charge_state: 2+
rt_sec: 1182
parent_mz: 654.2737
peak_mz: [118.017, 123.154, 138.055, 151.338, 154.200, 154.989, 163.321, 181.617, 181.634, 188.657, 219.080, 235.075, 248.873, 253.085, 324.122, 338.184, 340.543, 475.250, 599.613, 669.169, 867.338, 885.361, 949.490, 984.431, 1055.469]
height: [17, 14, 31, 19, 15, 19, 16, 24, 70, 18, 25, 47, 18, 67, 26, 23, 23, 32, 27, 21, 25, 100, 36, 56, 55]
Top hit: LSHDTDSEVAM[Oxidation]S (prob. 0.85)
Mods: oxidation on M11; Molecular formula: C51H82N14O24S; Theoretical neutral mass: 1306.5347 Da; Precursor error: -1.4 ppm; Bond coverage: 4 of 11; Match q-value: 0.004; Protein: 26S proteasome non-ATPase regulatory subunit 2 homolog A (RPN1A, Q9SIV2); Taxon: Arabidopsis thaliana; Termini: one end was not made by the enzyme
Matched peaks: {"b8": 885.361, "y2": 253.085, "b9": 984.431, "b10": 1055.469, "y2-H2O": 235.075, "y3": 324.122, "int AM[Oxidation]": 219.080, "b3": 338.184}

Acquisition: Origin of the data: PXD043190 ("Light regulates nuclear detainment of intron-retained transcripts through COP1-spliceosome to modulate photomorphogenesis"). Source species: Arabidopsis thaliana. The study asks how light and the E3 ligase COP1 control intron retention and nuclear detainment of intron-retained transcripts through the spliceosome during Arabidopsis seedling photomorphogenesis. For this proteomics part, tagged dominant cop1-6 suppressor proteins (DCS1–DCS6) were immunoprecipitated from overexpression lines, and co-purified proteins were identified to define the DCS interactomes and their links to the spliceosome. The sample: genotype: DCS1 overexpression (YFP tag); treatment: immunoprecipitation bait DCS1 (YFP tag). The peptides result from digestion with trypsin. Fragment spectra were generated by HCD and measured on Orbitrap Fusion.